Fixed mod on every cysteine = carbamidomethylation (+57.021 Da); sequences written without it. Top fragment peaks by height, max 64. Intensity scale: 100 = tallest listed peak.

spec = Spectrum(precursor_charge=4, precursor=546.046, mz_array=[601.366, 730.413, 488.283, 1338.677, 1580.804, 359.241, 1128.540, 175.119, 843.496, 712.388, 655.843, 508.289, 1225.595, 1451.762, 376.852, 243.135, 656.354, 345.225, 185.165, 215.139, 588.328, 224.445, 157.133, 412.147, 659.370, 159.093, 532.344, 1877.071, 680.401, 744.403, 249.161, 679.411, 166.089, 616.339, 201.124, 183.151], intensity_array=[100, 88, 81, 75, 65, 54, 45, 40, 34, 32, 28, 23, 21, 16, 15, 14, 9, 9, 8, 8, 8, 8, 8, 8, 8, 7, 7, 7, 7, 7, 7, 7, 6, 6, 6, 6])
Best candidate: RKPSSADDRDPILELEAIR [fairly confident]
Modified residues: none; Chemical formula: C92H157N29O32; Intensity explained: 75%; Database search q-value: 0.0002; Residues the ladder does not order: R1-D10, A17-I18
Ion assignments: 601.366 (y5) | 730.413 (y6) | 488.283 (y4) | 1338.677 (b12) | 1580.804 (b14) | 359.241 (y3) | 1128.540 (b10) | 175.119 (y1) | 843.496 (y7) | 1225.595 (b11) | 1451.762 (b13) | 376.852 (b10³⁺) | 243.135 (internal LE) | 215.139 (internal LE-CO)

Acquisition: The biological source of the sample is Verticillium dahliae JR2. Sample details: strain: JR2; material: mycelium; medium: potato dextrose medium; time: 72 h growth; extract: GFP-Trap affinity pull-down. The proteins had been digested by trypsin. Run on Q Exactive HF. These are deconvoluted peaks, so an ion of higher charge, the precursor included, can appear at its 1+ m/z.